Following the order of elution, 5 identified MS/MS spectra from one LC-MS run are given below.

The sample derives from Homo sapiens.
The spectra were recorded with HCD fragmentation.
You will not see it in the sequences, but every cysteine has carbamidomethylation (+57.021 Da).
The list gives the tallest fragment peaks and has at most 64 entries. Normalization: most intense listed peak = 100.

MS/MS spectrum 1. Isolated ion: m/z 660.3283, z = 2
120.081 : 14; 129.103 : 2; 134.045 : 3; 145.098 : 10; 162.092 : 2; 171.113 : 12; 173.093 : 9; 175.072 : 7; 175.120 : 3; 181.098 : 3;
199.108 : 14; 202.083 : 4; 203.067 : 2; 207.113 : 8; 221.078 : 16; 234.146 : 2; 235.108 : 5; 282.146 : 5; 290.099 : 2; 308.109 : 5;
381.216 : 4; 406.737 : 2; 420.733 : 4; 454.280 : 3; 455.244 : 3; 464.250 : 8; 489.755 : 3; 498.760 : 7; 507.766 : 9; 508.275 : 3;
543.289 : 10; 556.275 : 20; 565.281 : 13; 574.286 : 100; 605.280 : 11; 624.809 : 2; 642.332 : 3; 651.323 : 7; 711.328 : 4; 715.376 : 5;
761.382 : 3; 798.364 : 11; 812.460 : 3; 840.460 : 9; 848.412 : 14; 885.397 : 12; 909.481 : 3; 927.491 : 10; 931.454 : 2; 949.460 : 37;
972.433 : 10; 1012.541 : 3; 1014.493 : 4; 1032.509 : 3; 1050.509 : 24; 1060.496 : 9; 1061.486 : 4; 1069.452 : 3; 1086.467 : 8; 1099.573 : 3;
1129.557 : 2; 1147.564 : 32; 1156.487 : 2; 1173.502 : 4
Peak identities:
134.045,y1
145.098,a2
171.113,TP-CO internal
173.093,b2
175.072,SS internal
181.098,TP-H2O internal
199.108,TP internal
203.067,y2-H2O
221.078,y2
290.099,y3-H2O
308.109,y3
454.280,RPSL internal
543.289,PTTSR internal
565.281,y11-H2O^2
574.286,y11^2
605.280,y6
624.809,y12^2
651.323,prec-H2O^2
715.376,b7
761.382,y7
848.412,y8
931.454,y9-H2O
949.460,y9
1012.541,b10
1050.509,y10
1099.573,b11
1129.557,y11-H2O
1147.564,y11
Top hit: ATPTTSRPSLSSD (confidence 0.99)
Chemical formula: C53H90N16O23
Monoisotopic mass: 1318.6365 Da
Protein: Complement component C1q receptor (CD93, Q9NPY3)
Order not shown by the fragments: P8-L10

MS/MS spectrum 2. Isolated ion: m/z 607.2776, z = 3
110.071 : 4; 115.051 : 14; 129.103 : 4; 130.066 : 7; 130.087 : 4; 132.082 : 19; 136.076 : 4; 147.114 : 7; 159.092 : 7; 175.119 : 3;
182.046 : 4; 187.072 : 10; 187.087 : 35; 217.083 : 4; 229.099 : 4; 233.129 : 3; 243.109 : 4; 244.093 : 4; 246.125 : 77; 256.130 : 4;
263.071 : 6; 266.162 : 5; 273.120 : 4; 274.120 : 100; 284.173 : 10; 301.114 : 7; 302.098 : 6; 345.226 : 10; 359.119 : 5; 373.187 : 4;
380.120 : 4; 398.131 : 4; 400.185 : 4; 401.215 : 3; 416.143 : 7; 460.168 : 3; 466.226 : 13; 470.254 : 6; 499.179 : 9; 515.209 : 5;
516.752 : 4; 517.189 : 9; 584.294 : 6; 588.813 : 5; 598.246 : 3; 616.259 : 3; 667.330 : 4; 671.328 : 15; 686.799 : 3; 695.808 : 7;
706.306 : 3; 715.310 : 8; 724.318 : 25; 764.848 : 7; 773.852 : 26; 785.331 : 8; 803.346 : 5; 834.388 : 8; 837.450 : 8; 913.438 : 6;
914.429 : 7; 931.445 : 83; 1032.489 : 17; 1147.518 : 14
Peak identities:
110.071,imm. H
115.051,GG internal
129.103,y1-H2O
130.087,y1-NH3
136.076,imm. Y
147.114,y1
159.092,imm. W
187.072,GE internal
217.083,DT internal
244.093,GGE internal
246.125,a2
266.162,y2-H2O
274.120,b2
284.173,y2
301.114,GGGE internal
302.098,GED internal
359.119,GGED internal
373.187,b3
466.226,y7^2
470.254,y3
516.752,y8^2
584.294,y4
671.328,y5
686.799,y12-H2O^2
695.808,y12^2
715.310,y13-H2O^2
724.318,y13^2
764.848,y14-H2O^2
773.852,y14^2
834.388,y6
913.438,y7-H2O
931.445,y7
1032.489,y8
1147.518,y9
Top hit: SWVGGGEDTPYSNWHK (confidence 0.99)
Chemical formula: C82H110N22O26
Monoisotopic mass: 1818.7962 Da
Protein: Complement component C1q receptor (CD93, Q9NPY3)
Order not shown by the fragments: S1-W2, G5-E7

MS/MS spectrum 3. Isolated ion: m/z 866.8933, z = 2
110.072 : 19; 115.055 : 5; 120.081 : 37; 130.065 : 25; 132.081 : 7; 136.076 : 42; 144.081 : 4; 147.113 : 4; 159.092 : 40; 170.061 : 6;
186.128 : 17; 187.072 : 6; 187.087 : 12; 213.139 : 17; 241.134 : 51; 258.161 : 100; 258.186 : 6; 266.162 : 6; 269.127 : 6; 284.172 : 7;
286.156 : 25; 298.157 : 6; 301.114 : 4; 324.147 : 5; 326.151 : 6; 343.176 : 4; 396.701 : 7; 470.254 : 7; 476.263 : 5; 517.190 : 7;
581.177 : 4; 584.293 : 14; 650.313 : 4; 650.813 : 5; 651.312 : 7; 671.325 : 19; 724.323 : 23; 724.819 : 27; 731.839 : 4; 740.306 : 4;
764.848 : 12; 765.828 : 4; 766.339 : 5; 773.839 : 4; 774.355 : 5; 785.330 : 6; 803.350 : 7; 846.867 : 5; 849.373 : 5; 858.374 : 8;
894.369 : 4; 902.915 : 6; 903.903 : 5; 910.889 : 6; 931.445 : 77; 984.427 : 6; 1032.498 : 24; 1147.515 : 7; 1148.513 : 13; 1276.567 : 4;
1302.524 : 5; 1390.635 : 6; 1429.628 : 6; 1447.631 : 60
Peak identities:
110.072,imm. H
136.076,imm. Y
147.113,y1
159.092,imm. W
187.072,GE internal
258.161,a2
266.162,y2-H2O
284.172,y2
286.156,b2
301.114,GGGE internal
324.147,WH internal
343.176,b3
470.254,y3
584.293,y4
671.325,y5
724.323,y13^2
724.819,y13^2 isotope
764.848,y14-H2O^2
773.839,y14^2
785.330,b14-NH3^2
858.374,prec-NH3^2
931.445,y7
1032.498,y8
1147.515,y9
1276.567,y10
1429.628,y13-H2O
1447.631,y13
Top hit: WVGGGEDTPYSNWHK (confidence 0.99)
Chemical formula: C79H105N21O24
Monoisotopic mass: 1731.7641 Da
Protein: Complement component C1q receptor (CD93, Q9NPY3)
Order not shown by the fragments: P9-Y10

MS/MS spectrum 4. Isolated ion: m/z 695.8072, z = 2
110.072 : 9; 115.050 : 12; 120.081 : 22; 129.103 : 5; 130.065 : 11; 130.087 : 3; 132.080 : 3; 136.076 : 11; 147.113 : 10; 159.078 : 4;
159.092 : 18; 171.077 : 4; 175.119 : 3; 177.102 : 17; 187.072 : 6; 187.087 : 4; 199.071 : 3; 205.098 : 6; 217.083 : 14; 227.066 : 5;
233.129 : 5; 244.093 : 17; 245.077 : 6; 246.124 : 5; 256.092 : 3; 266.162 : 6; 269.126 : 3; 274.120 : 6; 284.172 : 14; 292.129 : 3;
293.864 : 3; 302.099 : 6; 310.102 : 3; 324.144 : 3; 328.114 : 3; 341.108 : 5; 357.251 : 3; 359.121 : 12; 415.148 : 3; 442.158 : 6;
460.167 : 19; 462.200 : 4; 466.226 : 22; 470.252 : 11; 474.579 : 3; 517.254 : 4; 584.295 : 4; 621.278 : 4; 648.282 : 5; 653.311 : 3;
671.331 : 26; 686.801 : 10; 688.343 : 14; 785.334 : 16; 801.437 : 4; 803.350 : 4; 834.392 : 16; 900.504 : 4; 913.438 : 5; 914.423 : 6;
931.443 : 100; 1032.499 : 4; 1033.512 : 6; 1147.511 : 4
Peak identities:
110.072,imm. H
115.050,b2
129.103,y1-H2O
130.087,y1-NH3
136.076,imm. Y
147.113,y1
159.078,GE-CO internal
159.092,imm. W
187.072,GE internal
199.071,DT-H2O internal
217.083,DT internal
227.066,ED-H2O internal
244.093,b3
245.077,ED internal
266.162,y2-H2O
284.172,y2
302.099,GED internal
324.144,WH internal
341.108,b4-H2O
359.121,b4
442.158,b5-H2O
460.167,b5
462.200,PYSN internal
466.226,y7^2
470.252,y3
584.295,y4
648.282,PYSNW internal
653.311,y5-H2O
671.331,y5
686.801,prec-H2O^2
785.334,PYSNWH internal
834.392,y6
913.438,y7-H2O
914.423,y7-NH3
931.443,y7
1032.499,y8
1147.511,y9
Top hit: GGEDTPYSNWHK (confidence 0.99)
Chemical formula: C61H83N17O21
Monoisotopic mass: 1389.5949 Da
Protein: Complement component C1q receptor (CD93, Q9NPY3)
Order not shown by the fragments: none

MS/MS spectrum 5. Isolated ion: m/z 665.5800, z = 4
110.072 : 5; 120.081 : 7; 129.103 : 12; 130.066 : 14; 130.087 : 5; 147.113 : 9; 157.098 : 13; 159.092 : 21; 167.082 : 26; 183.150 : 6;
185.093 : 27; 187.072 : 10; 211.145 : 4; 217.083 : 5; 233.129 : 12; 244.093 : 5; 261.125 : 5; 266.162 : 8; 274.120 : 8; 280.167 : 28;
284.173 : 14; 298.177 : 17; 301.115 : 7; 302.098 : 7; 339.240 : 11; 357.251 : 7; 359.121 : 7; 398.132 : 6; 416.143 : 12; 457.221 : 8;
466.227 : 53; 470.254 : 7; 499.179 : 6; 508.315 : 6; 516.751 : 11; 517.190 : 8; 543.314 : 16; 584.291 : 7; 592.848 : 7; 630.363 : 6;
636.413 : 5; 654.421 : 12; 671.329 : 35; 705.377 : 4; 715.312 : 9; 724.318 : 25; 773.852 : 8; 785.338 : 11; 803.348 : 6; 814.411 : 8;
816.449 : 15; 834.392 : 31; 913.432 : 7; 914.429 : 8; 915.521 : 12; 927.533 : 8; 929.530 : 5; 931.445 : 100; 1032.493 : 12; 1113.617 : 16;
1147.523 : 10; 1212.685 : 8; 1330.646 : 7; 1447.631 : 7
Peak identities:
110.072,imm. H
120.081,imm. F
129.103,y1-H2O
130.087,y1-NH3
147.113,y1
157.098,a2
159.092,imm. W
167.082,b2-H2O
183.150,LP-CO internal
185.093,b2
187.072,GE internal
211.145,LP internal
217.083,DT internal
233.129,PY-CO internal
244.093,GGE internal
261.125,PY internal
266.162,y2-H2O
274.120,SW internal
280.167,b3-H2O
284.173,y2
298.177,b3
301.115,GGGE internal
302.098,GED internal
339.240,PLK internal
359.121,GGED internal
457.221,y7-H2O^2
466.227,y7^2
470.254,y3
508.315,b5
516.751,y8^2
584.291,y4
630.363,PLKGFS internal
636.413,b6
671.329,y5
715.312,y13-H2O^2
724.318,y13^2
773.852,y14^2
785.338,PYSNWH internal
814.411,b16^2
834.392,y6
913.432,y7-H2O
914.429,y7-H2O isotope
927.533,b9
931.445,y7
1032.493,y8
1113.617,b10
1147.523,y9
1212.685,b11
1447.631,y13
Top hit: PSLPLKGFSWVGGGEDTPYSNWHK (confidence 0.99)
Chemical formula: C124H175N31O35
Monoisotopic mass: 2658.2867 Da
Protein: Complement component C1q receptor (CD93, Q9NPY3)
Order not shown by the fragments: P1-S2, P4-L5, G7-S9, G12-E15